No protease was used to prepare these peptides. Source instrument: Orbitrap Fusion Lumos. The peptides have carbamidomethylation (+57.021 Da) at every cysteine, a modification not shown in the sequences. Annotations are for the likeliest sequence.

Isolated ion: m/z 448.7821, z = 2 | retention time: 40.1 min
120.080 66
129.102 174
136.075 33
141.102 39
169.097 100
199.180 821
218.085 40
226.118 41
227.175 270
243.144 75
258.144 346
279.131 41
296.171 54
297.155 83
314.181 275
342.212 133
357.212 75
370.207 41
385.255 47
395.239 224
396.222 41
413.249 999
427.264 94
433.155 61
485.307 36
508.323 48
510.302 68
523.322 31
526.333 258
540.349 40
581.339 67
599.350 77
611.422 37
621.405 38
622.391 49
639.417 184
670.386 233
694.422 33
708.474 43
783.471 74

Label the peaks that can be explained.
141.102	int. PA-CO
169.097	int. PA
199.180	a2
227.175	b2
243.144	int. NK
258.144	y3
314.181	int. ANK
342.212	int. NKV
357.212	y4
413.249	int. ANKV
427.264	int. LANK
485.307	y5
523.322	b5-NH3
540.349	b5
599.350	y6
611.422	a6
621.405	b6-H2O
622.391	b6-NH3
639.417	b6
670.386	y7
783.471	y8

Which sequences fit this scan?
LLANKVPAA (near certain, 99%)

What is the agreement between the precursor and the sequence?
The mass error is +0.6 ppm, as the calculated m/z is 448.7818.

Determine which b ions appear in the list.
b2, b5 and b6.

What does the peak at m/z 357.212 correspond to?
m/z 357.212 is due to y4, that is, the last 4 residues (VPAA), charge 1+.